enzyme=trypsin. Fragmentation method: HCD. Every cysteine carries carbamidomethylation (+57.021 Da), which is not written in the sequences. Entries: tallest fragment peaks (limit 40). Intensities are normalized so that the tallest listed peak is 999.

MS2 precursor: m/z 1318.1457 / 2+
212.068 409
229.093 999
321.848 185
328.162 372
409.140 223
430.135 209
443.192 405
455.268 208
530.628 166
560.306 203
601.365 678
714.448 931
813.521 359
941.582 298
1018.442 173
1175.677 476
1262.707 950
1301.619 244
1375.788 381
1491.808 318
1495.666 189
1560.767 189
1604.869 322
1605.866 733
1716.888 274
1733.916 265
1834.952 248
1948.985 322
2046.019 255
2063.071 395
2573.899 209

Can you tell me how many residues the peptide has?
A total of 23 residues.

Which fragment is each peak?
601.365  y(5)
714.448  y(6)
813.521  y(7)
941.582  y(8)
1175.677  y(10)
1262.707  y(11)
1375.788  y(12)
1604.869  y(14)
229.093  b(2)
328.162  b(3)
443.192  b(4)
212.068  b(2)-NH3

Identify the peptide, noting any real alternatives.
NNVDMNNTQNDISSFQVLNNIIK (firm, 99%)

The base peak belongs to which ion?
The annotation at m/z 229.093 is b(2), which stands for the first 2 residues (NN), charge 1+.

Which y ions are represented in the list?
y5, y6, y7, y8, y10, y11, y12 and y14.